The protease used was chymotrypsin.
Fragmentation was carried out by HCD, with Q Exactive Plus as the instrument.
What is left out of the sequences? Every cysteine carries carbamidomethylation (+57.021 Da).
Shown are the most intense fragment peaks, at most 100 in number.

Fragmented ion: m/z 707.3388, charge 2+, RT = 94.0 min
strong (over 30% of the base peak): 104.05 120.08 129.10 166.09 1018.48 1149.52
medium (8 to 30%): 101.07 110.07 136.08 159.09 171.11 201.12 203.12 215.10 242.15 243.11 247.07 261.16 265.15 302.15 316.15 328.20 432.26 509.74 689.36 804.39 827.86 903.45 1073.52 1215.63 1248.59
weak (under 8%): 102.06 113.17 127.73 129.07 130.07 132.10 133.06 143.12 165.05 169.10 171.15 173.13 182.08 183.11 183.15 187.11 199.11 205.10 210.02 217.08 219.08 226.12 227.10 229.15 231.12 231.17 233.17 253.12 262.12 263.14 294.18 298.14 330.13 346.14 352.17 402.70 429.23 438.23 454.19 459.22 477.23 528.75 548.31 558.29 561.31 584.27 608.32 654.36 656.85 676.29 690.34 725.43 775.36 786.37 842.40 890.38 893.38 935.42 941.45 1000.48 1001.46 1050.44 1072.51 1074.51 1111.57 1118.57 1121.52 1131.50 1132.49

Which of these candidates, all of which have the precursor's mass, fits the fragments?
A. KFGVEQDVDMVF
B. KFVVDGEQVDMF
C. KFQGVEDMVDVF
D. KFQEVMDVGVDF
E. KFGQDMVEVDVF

A, sequence KFGVEQDVDMVF.

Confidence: almost certain
What each peak is:
immonium Q	101.07
immonium E	102.06
immonium M	104.05
immonium F	120.08
y1	166.09
int. DV-CO	187.11
int. MV-CO	203.12
int. FG	205.10
int. DV	215.10
int. DM-CO	219.08
int. MV	231.12
int. DM	247.07
y2	265.15
int. DVD	330.13
int. VDM	346.14
b7^2	402.70
b4	432.26
b9^2	509.74
b6	689.36
b7-H2O	786.37
b7	804.39
b8	903.45
b9-H2O	1000.48
b9-NH3	1001.46
b9	1018.48
b10-NH3	1132.49
b10	1149.52
b11	1248.59